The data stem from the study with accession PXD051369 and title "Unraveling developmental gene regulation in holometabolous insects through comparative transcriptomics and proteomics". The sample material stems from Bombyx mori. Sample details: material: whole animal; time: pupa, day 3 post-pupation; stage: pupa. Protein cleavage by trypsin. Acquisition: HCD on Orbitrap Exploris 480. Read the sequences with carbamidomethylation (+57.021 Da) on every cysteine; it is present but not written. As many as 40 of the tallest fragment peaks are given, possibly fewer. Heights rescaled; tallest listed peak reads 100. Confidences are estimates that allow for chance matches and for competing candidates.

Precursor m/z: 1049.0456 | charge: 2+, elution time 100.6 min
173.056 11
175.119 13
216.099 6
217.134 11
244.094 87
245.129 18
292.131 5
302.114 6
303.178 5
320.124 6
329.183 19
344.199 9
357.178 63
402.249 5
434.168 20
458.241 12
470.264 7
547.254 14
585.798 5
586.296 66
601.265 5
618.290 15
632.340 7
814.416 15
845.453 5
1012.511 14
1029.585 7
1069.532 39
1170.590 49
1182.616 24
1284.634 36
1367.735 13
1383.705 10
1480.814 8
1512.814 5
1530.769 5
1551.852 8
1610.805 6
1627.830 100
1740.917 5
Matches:
#1 DGAIIPFVNPNNNVTEVQR	99%
Modified residues: none
Molecular formula: C91H145N27O30
Precursor mass error: +5.5 ppm
Share of listed intensity explained: 66%
Bonds covered: 13 of 18
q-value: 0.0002
Neutral mass: 2096.077 Da
Peak assignments: y1 (175.119), y2 (303.178), y3 (402.249), y5 (632.340), y7 (845.453), y10 (1170.590), y10++ (585.798), y11 (1284.634), y12 (1383.705), y13 (1530.769), y14 (1627.830), y14++ (814.416), y15 (1740.917), b2 (173.056), b3 (244.094), b4 (357.178), b5 (470.264), y14-NH3 (1610.805), a3 (216.099), a4 (329.183), int PF-CO (217.134), int PF (245.129), int PFV (344.199), int PFVN (458.241)